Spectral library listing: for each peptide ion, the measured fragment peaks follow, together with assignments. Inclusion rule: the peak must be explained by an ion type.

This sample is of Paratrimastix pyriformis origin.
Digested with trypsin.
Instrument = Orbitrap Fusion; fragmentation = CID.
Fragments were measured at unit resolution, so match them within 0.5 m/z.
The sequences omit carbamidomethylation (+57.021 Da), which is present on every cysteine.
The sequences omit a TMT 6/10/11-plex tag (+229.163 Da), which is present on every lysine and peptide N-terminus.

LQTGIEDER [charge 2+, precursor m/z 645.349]
286.23|30 y2-18; 304.22|584 y2; 315.27|12 a1; 343.23|29 b1; 419.22|30 y3;
471.26|45 b2; 572.34|28 b3; 629.53|153 b4; 636.46|104 prec-18^2+; 718.25|26 y6;
742.44|55 b5; 819.40|35 y7; 871.57|79 b6; 947.52|46 y8; 986.67|999 b7;
1115.65|65 b8
How sure: high, 99%

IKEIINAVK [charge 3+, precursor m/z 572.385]
343.38|46 b1; 350.79|68 b2^2+; 376.34|321 y1; 377.34|72 y1 isotope; 415.53|708 b3^2+;
472.12|999 b4^2+; 475.41|266 y2; 476.44|91 y2 isotope; 528.54|879 b5^2+; 546.38|246 y3;
547.40|71 y3 isotope; 566.77|605 prec-18^3+; 585.63|473 b6^2+; 621.12|571 b7^2+; 660.39|383 y4;
670.43|138 b8^2+; 687.24|188 y8^2+; 773.47|248 y5; 774.56|114 y5 isotope; 886.59|65 y6;
1055.82|37 b5
How sure: high, 99%

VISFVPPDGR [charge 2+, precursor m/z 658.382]
215.15|47 y2-17; 232.27|672 y2; 301.40|83 a1; 329.35|290 b1; 347.21|22 y3;
442.37|198 b2; 511.31|45 b3-18; 529.34|114 b3; 541.28|429 y5; 640.44|191 y6;
648.46|47 a4; 649.63|465 prec-18^2+; 676.46|265 b4; 775.48|999 b5; 787.48|85 y7;
874.43|302 y8; 987.66|420 y9; 1084.66|873 b8
How sure: high, 99%

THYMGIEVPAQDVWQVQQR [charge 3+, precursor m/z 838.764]
410.49|174 b5^2+; 431.22|215 y3; 432.28|40 y3 isotope; 466.90|127 b6^2+; 468.28|57 b2;
530.23|155 y4; 531.46|999 b7^2+; 580.99|795 b8^2+; 631.26|55 b3; 658.37|180 y5;
659.41|55 y5 isotope; 677.75|460 y11^2+; 727.60|159 y12^2+; 762.34|51 b4; 786.74|465 b12^2+;
844.44|107 y6; 929.31|204 b14^2+; 932.50|47 b6; 933.66|27 b6 isotope; 943.52|77 y7;
944.55|38 y7 isotope; 992.91|120 b15^2+; 1043.02|605 b16^2+; 1058.63|97 y8; 1059.55|67 y8 isotope;
1061.52|119 b7; 1062.51|75 b7 isotope; 1106.99|190 b17^2+; 1160.68|519 b8; 1161.72|424 b8 isotope;
1186.67|45 y9; 1354.79|421 y11; 1355.81|370 y11 isotope
How sure: high, 99%

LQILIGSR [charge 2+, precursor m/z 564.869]
175.04|160 y1; 319.22|323 y3; 343.28|458 b1; 432.38|223 y4; 471.46|618 b2;
545.34|345 y5; 555.72|924 prec-18^2+; 584.45|695 b3; 658.33|433 y6; 659.30|114 y6 isotope;
697.48|999 b4; 786.45|719 y7; 810.56|850 b5; 867.45|272 b6; 954.67|234 b7
How sure: high, 99%

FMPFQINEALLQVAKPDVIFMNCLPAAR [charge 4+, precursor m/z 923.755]
414.27|430 y4; 415.25|91 y4 isotope; 508.32|84 b2; 527.31|154 y5; 619.00|449 b8^2+;
654.63|729 b9^2+; 687.33|92 y6; 711.10|869 b10^2+; 752.45|232 b4; 767.61|867 b11^2+;
801.40|211 y7; 802.57|59 y7 isotope; 932.49|95 y8; 966.71|976 y15^2+; 993.63|156 b6;
1016.00|135 y16^2+; 1095.15|999 b15^2+; 1136.64|93 y18^2+; 1291.61|52 y11; 1307.69|203 b9;
1308.50|92 b9 isotope; 1420.77|67 b10; 1503.82|469 y13; 1504.89|327 y13 isotope; 1533.88|61 b11
How sure: high, 99%